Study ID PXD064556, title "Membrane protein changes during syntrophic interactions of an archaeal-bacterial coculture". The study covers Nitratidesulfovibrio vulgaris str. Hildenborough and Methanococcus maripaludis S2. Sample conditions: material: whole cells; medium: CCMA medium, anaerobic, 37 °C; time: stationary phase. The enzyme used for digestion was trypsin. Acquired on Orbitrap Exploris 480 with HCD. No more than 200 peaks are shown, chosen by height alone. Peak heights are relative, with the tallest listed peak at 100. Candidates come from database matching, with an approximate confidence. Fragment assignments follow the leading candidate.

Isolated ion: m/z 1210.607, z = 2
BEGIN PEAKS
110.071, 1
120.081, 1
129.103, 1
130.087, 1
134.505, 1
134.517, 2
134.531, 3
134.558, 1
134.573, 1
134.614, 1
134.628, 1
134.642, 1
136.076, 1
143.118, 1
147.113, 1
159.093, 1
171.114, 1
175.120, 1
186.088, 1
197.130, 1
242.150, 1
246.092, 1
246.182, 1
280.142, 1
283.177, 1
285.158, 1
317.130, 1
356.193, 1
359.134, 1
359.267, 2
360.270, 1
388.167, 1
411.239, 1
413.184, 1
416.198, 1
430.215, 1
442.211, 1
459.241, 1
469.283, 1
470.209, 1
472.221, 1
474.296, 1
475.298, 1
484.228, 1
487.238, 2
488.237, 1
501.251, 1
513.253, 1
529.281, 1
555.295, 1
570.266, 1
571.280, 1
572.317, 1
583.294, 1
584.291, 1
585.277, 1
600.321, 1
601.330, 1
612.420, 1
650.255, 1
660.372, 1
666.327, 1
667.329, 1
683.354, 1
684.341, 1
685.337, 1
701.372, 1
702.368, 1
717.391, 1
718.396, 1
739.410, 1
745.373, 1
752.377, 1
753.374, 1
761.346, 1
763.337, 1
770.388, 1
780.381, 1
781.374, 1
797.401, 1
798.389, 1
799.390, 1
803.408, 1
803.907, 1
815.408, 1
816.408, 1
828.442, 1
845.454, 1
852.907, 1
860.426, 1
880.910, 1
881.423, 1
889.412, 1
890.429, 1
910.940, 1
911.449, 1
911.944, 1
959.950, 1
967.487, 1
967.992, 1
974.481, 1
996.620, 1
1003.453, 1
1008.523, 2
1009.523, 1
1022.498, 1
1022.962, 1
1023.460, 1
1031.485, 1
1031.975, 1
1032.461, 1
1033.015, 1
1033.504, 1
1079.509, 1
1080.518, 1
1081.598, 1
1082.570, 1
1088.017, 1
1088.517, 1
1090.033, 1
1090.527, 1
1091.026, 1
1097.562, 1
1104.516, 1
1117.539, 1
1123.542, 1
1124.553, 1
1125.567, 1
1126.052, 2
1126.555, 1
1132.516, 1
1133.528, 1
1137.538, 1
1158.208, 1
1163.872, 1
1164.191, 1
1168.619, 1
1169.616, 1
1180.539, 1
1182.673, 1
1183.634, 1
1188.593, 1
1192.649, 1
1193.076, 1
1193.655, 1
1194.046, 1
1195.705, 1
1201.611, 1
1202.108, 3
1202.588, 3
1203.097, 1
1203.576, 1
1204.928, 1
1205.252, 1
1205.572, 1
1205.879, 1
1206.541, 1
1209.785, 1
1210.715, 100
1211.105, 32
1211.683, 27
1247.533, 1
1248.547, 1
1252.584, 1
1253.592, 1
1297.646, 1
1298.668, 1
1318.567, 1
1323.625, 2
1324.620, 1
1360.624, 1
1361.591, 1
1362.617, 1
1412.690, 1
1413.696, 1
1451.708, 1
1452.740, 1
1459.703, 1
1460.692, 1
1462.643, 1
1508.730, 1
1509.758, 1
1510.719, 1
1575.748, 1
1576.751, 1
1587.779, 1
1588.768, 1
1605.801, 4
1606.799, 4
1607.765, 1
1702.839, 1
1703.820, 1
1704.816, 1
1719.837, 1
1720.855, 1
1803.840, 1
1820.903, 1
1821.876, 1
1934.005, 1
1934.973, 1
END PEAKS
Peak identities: 147.113 y(1) +K, 246.182 y(2) +V, 359.267 y(3) +L, 474.296 y(4) +D, 660.372 y(5) +W, 717.391 y(6) +G, 845.454 y(7) +Q, 1008.523 y(8) +Y, 1123.542 y(9) +D, 1252.584 y(10) +E, 1323.625 y(11) +A, 1451.708 y(12) +K, 1508.730 y(13) +G, 1605.801 y(14) +P, 803.408 y(14)++, 1719.837 y(15) +N, 860.426 y(15)++, 1820.903 y(16) +T, 910.940 y(16)++, 1934.005 y(17) +L, 967.487 y(17)++, 1033.015 y(18)++ +M, 1090.033 y(19)++ +N, 1125.567 y(20)++ +A, 171.114 b(2) +AV, 242.150 b(3) +A, 356.193 b(4) +N, 487.238 b(5) +M, 600.321 b(6) +L, 701.372 b(7) +T, 815.408 b(8) +N, 1097.562 b(11) +PGK, 1168.619 b(12) +A, 1297.646 b(13) +E, 1412.690 b(14) +D, 1575.748 b(15) +Y, 1703.820 b(16) +Q, 880.910 b(17)++ +G, 1031.485 b(19)++ +WD, 1088.017 b(20)++ +L, 1137.538 b(21)++ +V, 129.103 y(1)-H2O, 130.087 y(1)-NH3, 828.442 y(7)-NH3, 1587.779 y(14)-H2O, 1702.839 y(15)-NH3, 1803.840 y(16)-NH3, 470.209 b(5)-NH3, 583.294 b(6)-NH3, 683.354 b(7)-H2O, 684.341 b(7)-NH3, 797.401 b(8)-H2O, 798.389 b(8)-NH3, 1022.962 b(19)-NH3++, 1079.509 b(20)-NH3++, 143.118 a(2), 459.241 a(5), 1201.611 precursor-H2O++, 1202.108 precursor-NH3++, 186.088 internal AN, 246.092 internal NM, 283.177 internal PGK, 285.158 internal VAN, 317.130 internal ANM, 359.134 internal GWD, 416.198 internal VANM, 430.215 internal ANML, 472.221 internal GWDL, 136.076 immonium Y, 159.093 immonium W, 360.270 y(3) iso1, 475.298 y(4) iso1, 601.330 b(6) iso1, 718.396 y(6) iso1, 799.390 b(8)-NH3 iso1, 803.907 y(14)++ iso1, 816.408 b(8) iso1, 911.449 y(16)++ iso1, 911.944 y(16)++ iso2, 967.992 y(17)++ iso1, 1009.523 y(8) iso1, 1023.460 b(19)-NH3++ iso1, 1088.517 b(20)++ iso1, 1090.527 y(19)++ iso1, 1091.026 y(19)++ iso2, 1124.553 y(9) iso1, 1169.616 b(12) iso1, 1253.592 y(10) iso1, 1324.620 y(11) iso1, 1413.696 b(14) iso1, 1576.751 b(15) iso1, 1606.799 y(14) iso1, 1704.816 b(16) iso1, 1720.855 y(15) iso1
Rank 1: AVANMLTNPGKAEDYQGWDLVK [99%]
Matched intensity: 24%
Bonds covered: 20 of 21
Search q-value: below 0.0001
Protein match: Alcohol dehydrogenase, iron-containing (DVU_0353, Q72F61)
Residues: 106-127